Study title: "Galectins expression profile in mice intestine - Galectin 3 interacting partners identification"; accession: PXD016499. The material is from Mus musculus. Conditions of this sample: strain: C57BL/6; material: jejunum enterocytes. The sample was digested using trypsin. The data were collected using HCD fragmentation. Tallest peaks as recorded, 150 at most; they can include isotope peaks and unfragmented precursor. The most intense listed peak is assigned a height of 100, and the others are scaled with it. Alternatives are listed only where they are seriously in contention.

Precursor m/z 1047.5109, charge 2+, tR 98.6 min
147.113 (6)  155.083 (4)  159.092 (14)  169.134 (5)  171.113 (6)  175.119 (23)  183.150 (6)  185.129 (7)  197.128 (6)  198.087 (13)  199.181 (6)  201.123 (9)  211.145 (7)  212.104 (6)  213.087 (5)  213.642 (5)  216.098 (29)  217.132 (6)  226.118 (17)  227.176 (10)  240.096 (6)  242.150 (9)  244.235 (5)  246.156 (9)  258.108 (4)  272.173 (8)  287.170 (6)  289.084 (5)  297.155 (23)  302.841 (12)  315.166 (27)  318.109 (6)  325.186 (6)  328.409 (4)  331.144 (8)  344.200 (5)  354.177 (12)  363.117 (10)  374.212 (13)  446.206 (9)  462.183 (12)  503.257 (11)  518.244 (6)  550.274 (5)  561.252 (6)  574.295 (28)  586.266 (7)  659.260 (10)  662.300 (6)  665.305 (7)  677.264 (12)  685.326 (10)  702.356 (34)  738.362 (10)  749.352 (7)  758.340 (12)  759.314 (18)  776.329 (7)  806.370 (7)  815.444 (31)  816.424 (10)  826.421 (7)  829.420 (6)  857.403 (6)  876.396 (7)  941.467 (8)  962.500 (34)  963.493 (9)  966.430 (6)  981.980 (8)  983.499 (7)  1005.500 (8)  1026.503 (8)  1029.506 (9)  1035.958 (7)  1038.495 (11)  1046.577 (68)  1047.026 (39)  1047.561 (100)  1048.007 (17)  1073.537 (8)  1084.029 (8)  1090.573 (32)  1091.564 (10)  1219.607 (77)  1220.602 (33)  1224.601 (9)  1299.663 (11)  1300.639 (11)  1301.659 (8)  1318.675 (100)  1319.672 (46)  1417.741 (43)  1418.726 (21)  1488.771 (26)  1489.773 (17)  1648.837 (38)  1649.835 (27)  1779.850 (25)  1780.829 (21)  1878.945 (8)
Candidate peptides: {"NTVMC[Carbamidomethyl]AVVEQFLQAEQAR": 0.99}
Chemical formula: C88H144N26O29S2 | Calculated monoisotopic mass: 2093.0034 Da | Precursor error: +1.8 ppm | Matched intensity: 54% | Backbone bonds with an ion: 16 of 17 | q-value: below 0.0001 | From protein: E3 ubiquitin/ISG15 ligase TRIM25 (Trim25, Q61510) | Protein positions: 66-83 | Observed mass: 2093.007 Da | Order not shown by the fragments: N1-T2
Fragment annotation: y11 at 1318.675, y10 at 1219.607, y11 iso1 at 1319.672, y12 at 1417.741, y6 at 702.356, y8 at 962.500, y10 iso1 at 1220.602, y9 at 1090.573, y7 at 815.444, b2 at 216.098, y5 at 574.295, b3 at 315.166, y13 at 1488.771, y15 at 1779.850, y1 at 175.119, b3-H2O at 297.155, b7-NH3 at 759.314, y13 iso1 at 1489.773, b2-H2O at 198.087, y3 at 374.212, int(VMC[Carbamidomethyl]A) at 462.183, b7-H2O at 758.340, parent-H2O++ at 1038.495, y4 at 503.257, y6-NH3 at 685.326, int(MC[Carbamidomethyl]A) at 363.117, b6-H2O at 659.260, y2 at 246.156, b4 at 446.206, int(TV) at 201.123, int(LQ) at 242.150, y9-NH3 at 1073.537, int(C[Carbamidomethyl]AV) at 331.144, y11-NH3 at 1301.659, y17-NH3++ at 981.980, b8-H2O at 857.403, int(AV) at 171.113, int(EQ-H2O) at 240.096, a3 at 287.170, int(EQ) at 258.108